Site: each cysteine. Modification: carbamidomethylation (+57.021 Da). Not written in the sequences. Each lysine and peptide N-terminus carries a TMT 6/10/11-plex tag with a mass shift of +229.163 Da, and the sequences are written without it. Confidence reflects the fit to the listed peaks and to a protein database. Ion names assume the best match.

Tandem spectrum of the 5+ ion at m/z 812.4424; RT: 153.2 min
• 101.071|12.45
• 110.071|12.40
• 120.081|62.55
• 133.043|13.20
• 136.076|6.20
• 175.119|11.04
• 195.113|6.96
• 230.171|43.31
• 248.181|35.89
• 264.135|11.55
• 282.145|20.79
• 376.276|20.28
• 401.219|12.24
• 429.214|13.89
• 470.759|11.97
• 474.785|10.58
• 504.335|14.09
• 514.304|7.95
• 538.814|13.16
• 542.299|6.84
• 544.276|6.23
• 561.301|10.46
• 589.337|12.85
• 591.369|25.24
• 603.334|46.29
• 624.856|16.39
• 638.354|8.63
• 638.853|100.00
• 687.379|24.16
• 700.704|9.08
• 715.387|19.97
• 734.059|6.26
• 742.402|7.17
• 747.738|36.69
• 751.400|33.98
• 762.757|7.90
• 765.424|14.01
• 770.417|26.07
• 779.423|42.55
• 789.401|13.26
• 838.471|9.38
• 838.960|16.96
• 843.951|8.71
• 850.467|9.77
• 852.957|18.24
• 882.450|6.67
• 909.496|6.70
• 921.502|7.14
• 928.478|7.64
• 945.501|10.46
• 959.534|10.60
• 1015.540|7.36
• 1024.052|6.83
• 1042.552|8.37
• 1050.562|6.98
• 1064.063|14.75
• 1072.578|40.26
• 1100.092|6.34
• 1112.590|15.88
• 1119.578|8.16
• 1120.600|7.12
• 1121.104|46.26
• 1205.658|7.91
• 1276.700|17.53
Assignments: 101.071 immonium Q, 120.081 immonium F, 175.119 y1, 195.113 int(PP), 230.171 intact tag, 264.135 int(PPS-H2O), 282.145 int(PPS), 429.214 int(PPSF), 474.785 b4^2+, 538.814 b5^2+, 542.299 int(PPSFL), 603.334 b6^2+, 638.853 b7^2+, 687.379 b8^2+, 715.387 y16^3+, 747.738 y17^3+, 770.417 b10-H2O^2+, 779.423 b10^2+, 789.401 y6, 843.951 b11-H2O^2+, 852.957 b11^2+, 909.496 b12^2+, 928.478 y7-NH3, 945.501 y7, 959.534 y14^2+, 1015.540 y15-NH3^2+, 1024.052 y15^2+, 1064.063 y16-NH3^2+, 1072.578 y16^2+, 1112.590 y17-NH3^2+, 1121.104 y17^2+, 1205.658 b6, 1276.700 b7
Match: TEMKQEAPPSFLPPEASQLKTDRPQFQNR - very high
Molecular formula: C171[13C]12H292N45[15N]3O53S | Mass error: +2.3 ppm | Cleavages seen: 14 of 28 | Protein: Heterogeneous nuclear ribonucleoprotein U-like protein 1 (Hnrnpul1, Q8VDM6) | Residues the ladder does not order: T1-K4, P9-S10, A16-D22, P24-N28

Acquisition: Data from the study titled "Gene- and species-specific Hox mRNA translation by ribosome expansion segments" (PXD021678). Derived from Mus musculus. The study asks how a stem-loop in the 5' UTR of mouse Hoxa9 mRNA recruits ribosomes through rRNA expansion segment ES9S. RNA-protein complexes were pulled down with 4xS1m-aptamer fusion RNAs (Hoxa9 elements P3 and P4 in C3H/10T1/2 cell lysate; Hoxa9 IRES180 and an unrelated viral IRES in E11.5 embryo lysate) against an aptamer-only control, and quantified by TMT 6plex. Sample details: strain: C3H/10T1/2; material: cell lysate; extract: 4xS1m aptamer RNA pulldown, RNase A eluate. Digested with trypsin. Spectra were recorded on LTQ Orbitrap Elite using HCD fragmentation.